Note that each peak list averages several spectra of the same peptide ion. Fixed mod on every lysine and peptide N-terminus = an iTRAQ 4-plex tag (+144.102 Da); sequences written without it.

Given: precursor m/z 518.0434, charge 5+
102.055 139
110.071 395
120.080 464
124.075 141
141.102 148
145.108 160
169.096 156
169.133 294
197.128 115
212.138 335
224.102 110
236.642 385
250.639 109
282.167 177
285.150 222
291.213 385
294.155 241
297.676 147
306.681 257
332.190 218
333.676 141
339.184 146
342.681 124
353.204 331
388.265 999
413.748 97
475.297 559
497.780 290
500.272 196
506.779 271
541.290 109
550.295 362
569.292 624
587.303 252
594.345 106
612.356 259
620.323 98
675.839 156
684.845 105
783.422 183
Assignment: HAFSPVAS[Phospho]VESAS[Phospho]GETLHSPK
Estimated probability: 0.45
Other possibilities: HAFSPVAS[Phospho]VES[Phospho]ASGETLHSPK [0.40]
Matched peaks, assuming the first: 291.213 y1, 388.265 y2, 475.297 y3, 612.356 y4, 306.681 y4^2+, 413.748 y6^2+, 506.779 y8^2+, 282.167 b1, 353.204 b2, 500.272 b3, 250.639 b3^2+, 587.303 b4, 294.155 b4^2+, 342.681 b5^2+, 783.422 b6, 594.345 y4-18, 297.676 y4-18^2+, 541.290 y9-98^2+, 620.323 y11-98^2+, 684.845 y12-98^2+, 569.292 b4-18, 285.150 b4-18^2+, 333.676 b5-18^2+, 169.133 internal PV-28, 197.128 internal PV, 102.055 imm(E), 110.071 imm(H), 120.080 imm(F), 145.108 tag ion

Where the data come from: The sample was prepared from Mus musculus. Fragmented by HCD.